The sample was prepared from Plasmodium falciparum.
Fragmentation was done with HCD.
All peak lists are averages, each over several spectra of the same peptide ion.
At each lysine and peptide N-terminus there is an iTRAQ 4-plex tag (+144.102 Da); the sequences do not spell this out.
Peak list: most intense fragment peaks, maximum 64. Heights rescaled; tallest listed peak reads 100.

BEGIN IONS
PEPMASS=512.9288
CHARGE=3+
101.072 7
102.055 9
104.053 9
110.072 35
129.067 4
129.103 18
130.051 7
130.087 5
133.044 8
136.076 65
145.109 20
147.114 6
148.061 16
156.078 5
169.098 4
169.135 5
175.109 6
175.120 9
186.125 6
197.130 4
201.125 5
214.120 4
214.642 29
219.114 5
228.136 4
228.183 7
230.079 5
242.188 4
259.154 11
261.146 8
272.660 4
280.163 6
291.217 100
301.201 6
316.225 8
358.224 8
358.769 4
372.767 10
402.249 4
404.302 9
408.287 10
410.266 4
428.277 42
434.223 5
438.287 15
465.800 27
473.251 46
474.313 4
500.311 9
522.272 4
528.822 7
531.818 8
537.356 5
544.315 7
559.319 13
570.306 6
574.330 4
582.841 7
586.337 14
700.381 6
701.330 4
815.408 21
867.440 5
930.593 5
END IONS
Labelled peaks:
* 291.217 = y1
* 428.277 = y2
* 214.642 = y2(2+)
* 559.319 = y3
* 280.163 = y3(2+)
* 259.154 = b1
* 358.224 = b2
* 473.251 = b3
* 586.337 = b4
* 700.381 = b5
* 815.408 = b6
* 410.266 = y2-H2O
* 228.136 = int IN
* 230.079 = int ND
* 104.053 = Imm-M
* 110.072 = Imm-H
* 136.076 = Imm-Y
* 145.109 = whole tag
Candidate peptides:
- NVDINDYMHK | 99%
Mods: only the fixed ones